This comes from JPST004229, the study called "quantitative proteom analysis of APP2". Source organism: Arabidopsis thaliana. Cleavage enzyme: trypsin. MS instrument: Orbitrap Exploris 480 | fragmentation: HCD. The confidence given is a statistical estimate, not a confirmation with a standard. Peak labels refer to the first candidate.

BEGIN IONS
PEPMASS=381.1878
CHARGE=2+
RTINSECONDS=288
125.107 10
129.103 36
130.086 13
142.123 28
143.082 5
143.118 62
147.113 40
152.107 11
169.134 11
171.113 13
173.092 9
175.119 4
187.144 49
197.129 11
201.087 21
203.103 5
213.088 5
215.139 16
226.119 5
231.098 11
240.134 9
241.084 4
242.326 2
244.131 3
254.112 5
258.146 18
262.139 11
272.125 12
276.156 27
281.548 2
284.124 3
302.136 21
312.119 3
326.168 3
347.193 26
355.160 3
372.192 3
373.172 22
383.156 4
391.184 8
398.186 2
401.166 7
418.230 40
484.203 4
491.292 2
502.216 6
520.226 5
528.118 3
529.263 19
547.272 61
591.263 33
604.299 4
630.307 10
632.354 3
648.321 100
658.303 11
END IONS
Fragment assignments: [(147.113, "y1"), (262.139, "y2"), (391.184, "y3"), (520.226, "y4"), (591.263, "y5"), (171.113, "b2"), (129.103, "y1-H2O"), (130.086, "y1-NH3"), (244.131, "y2-H2O"), (373.172, "y3-H2O"), (502.216, "y4-H2O"), (143.118, "a2")]
Top hit: GLAEEDK - 0.98
Molecular formula: C31H52N8O14; Error: +1.0 ppm; Explained intensity: 29%; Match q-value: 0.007; Precursor neutral mass: 760.361 Da